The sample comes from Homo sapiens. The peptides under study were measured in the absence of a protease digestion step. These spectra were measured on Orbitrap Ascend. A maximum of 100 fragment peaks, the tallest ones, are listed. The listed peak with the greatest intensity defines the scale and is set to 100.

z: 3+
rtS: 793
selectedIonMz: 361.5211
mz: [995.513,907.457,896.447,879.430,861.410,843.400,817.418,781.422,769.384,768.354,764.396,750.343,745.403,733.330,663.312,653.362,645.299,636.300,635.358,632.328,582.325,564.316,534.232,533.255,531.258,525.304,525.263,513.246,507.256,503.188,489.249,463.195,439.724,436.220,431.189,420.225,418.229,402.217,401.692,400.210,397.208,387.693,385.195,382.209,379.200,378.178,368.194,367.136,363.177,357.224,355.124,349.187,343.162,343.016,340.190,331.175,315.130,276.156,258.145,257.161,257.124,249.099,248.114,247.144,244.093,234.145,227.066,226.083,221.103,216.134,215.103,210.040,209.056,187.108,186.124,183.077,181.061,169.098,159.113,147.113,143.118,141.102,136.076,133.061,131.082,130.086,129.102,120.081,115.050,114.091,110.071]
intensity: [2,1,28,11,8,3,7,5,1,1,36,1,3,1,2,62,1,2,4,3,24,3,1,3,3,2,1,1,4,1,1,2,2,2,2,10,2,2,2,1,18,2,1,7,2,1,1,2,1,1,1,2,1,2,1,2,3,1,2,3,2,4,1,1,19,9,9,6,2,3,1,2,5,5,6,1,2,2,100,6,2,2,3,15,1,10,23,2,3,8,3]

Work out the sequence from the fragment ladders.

Neutral precursor mass: 1081.541 Da, from m/z 361.5211 at charge 3+.

y series from the C-terminal end, starting value H2O + H+ (19.018):
y1 147.113: +128.095 = K
y2 234.145: +87.032 = S
y3 397.208: +163.063 = Y
y4 525.304: +128.096 = K
y5 582.325: +57.021 = G
y6 653.362: +71.037 = A
y7 781.422: +128.060 = Q
y8 896.447: +115.025 = D
y9 995.513: +99.066 = V
Subtracting the last y ion from MH+: 87.04 = S

The peptide comes out as SVDQAGKYSK, calculated mass 1081.540 Da.

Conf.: secure, 99%
What each peak is: 147.113 (y1+); 234.145 (y2+); 397.208 (y3+); 525.304 (y4+); 582.325 (y5+); 653.362 (y6+); 781.422 (y7+); 896.447 (y8+); 995.513 (y9+); 187.108 (b2+); 129.102 (y1-H2O+); 130.086 (y1-NH3+); 216.134 (y2-H2O+); 379.200 (y3-H2O+); 564.316 (y5-H2O+); 635.358 (y6-H2O+); 764.396 (y7-NH3+); 382.209 (y7-H2O++); 439.724 (y8-H2O++); 169.098 (b2-H2O+); 159.113 (a2+); 186.124 (GK internal); 215.103 (VD internal); 244.093 (DQ internal); 257.124 (QAG internal); 257.161 (AGK internal); 315.130 (DQA internal); 343.162 (VDQ internal); 349.187 (GKY internal); 420.225 (AGKY internal); 436.220 (GKYS internal); 136.076 (immonium Y)